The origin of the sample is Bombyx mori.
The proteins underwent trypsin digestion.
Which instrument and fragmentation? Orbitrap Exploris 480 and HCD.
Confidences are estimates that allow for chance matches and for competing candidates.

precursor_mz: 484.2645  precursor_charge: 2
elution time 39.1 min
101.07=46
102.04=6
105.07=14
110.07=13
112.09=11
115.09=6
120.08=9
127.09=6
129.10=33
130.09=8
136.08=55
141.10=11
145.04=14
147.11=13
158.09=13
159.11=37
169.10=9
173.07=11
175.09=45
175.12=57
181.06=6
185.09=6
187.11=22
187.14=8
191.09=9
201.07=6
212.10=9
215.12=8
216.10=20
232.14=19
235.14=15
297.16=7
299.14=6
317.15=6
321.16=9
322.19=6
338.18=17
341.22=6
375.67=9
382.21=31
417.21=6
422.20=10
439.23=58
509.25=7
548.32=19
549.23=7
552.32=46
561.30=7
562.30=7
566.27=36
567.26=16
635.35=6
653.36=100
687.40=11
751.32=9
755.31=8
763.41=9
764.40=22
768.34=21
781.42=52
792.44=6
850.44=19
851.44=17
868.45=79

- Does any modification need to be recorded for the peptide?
  No, none to report.

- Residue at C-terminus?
  Residue: arginine (R).

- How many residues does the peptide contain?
  Residues: 8.

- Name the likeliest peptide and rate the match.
  VSQTITYR [near certain]

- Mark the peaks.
  - y5, 653.36
- y7, 868.45
- y3, 439.23
- y1, 175.12
- Imm-Y, 136.08
- y6, 781.42
- y4, 552.32
- Imm-Q, 101.07
- a2, 159.11
- y6-H2O^2+, 382.21
- y6-NH3, 764.40
- b2, 187.11
- int. SQ, 216.10
- y7-H2O, 850.44
- y2, 338.18
- y1-NH3, 158.09
- Imm-R-NH3, 112.09
- y3-NH3, 422.20
- y6-H2O, 763.41
- b2-H2O, 169.10
- y2-NH3, 321.16
- b3-H2O, 297.16
- int. SQT-H2O, 299.14
- y5-H2O, 635.35
- int. SQT, 317.15

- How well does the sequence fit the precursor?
  Using the theoretical m/z of 484.2640, one obtains an error of +1.0 ppm.

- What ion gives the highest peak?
  m/z 653.36 corresponds to y5, i.e. the last 5 residues (TITYR), charge 1+.

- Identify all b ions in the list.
  b2.

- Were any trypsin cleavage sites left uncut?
  None.